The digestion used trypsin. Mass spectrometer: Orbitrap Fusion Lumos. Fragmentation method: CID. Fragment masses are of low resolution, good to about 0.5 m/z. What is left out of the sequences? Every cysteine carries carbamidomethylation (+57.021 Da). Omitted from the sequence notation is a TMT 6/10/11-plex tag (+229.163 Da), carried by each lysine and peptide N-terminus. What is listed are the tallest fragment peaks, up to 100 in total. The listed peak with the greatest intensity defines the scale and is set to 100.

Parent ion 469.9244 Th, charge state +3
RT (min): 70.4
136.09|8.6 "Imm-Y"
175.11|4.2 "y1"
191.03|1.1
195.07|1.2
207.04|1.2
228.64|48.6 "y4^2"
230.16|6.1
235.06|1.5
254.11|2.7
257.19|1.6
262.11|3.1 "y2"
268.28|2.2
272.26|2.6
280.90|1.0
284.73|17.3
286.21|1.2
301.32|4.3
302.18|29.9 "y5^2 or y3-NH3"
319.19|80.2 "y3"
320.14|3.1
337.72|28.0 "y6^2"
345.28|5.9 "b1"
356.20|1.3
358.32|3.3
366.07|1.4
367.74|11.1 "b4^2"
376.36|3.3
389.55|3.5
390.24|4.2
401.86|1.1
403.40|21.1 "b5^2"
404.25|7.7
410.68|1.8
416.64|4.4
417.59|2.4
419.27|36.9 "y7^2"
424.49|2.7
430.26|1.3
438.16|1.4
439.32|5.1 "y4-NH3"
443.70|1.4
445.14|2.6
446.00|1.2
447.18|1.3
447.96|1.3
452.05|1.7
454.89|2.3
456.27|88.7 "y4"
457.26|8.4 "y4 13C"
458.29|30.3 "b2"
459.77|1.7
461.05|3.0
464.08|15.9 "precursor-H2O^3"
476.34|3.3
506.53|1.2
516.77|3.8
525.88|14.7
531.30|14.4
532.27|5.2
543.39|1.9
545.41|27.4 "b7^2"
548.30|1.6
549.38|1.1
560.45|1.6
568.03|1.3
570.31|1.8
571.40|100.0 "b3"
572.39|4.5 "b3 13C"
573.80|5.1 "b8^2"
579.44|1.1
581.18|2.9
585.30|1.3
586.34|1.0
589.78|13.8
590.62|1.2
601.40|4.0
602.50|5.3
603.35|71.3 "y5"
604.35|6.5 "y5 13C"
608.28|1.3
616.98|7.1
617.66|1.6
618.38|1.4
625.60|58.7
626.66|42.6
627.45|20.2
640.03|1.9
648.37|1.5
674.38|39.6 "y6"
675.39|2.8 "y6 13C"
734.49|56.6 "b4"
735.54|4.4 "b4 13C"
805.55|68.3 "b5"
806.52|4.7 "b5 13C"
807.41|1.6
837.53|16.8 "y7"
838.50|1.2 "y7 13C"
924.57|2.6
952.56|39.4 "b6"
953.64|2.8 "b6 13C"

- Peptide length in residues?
  Peptide length = 10 residues.

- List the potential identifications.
  DLIYAFHGSR
ID confidence: near certain